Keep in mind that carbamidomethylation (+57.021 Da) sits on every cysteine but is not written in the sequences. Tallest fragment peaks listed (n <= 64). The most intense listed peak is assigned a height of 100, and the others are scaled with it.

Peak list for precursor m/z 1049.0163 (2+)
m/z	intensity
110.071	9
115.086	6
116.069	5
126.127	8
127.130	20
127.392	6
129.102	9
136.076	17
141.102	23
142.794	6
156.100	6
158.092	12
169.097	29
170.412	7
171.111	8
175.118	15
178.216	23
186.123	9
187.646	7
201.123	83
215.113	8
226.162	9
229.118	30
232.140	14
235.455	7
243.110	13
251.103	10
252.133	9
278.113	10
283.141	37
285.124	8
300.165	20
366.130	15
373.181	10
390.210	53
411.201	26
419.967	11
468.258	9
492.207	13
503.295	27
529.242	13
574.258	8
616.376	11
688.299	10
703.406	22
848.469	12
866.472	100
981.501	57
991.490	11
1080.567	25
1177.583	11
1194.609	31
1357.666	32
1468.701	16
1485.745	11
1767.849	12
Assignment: DLTPANQYNVDYSLLGTGR
Assignment confidence: 0.99
Also possible: none
Precursor error: +0.3 ppm
Matched intensity: 80%
Cleavages seen: 15 of 18
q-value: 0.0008
Observed mass: 2096.018 Da
Residues whose order the peaks leave open: P4-N6, G16-T17
Fragment matches: 175.118 -> y(1); 232.140 -> y(2); 390.210 -> y(4); 503.295 -> y(5); 616.376 -> y(6); 703.406 -> y(7); 866.472 -> y(8); 981.501 -> y(9); 1080.567 -> y(10); 1194.609 -> y(11); 1357.666 -> y(12); 1485.745 -> y(13); 1767.849 -> y(16); 991.490 -> y(18)++; 229.118 -> b(2); 158.092 -> y(1)-NH3; 215.113 -> y(2)-NH3; 373.181 -> y(4)-NH3; 848.469 -> y(8)-H2O; 1177.583 -> y(11)-NH3; 1468.701 -> y(13)-NH3; 201.123 -> a(2); 141.102 -> int(PA-CO); 169.097 -> int(PA); 171.111 -> int(LG); 243.110 -> int(NQ); 251.103 -> int(YS); 278.113 -> int(YN); 283.141 -> int(PAN); 366.130 -> int(DYS); 411.201 -> int(PANQ); 492.207 -> int(YNVD); 574.258 -> int(PANQY); 688.299 -> int(PANQYN); 136.076 -> immonium Y

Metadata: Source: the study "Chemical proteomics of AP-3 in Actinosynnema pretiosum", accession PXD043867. The sample material stems from Actinosynnema pretiosum. The study asks which proteins of the ansamitocin P-3 (AP-3) producer Actinosynnema pretiosum bind its own product. Cell lysates were photo-crosslinked with an AP-3-derived diazirine-alkyne probe (QG-YNE) or a control probe lacking AP-3 (dead-YNE), enriched on streptavidin, and compared by TMT 2-plex in three assays with different UV exposure times. Sample details: strain: ATCC 31280; material: mycelium cell lysate; genotype: wild type; extract: photoaffinity probe pull-down, streptavidin enrichment; tmt mix: dead-YNE control probe (126) and QG-YNE AP-3 probe (127). The protease here was trypsin. Spectra were acquired by HCD fragmentation; the instrument was Orbitrap Fusion Lumos.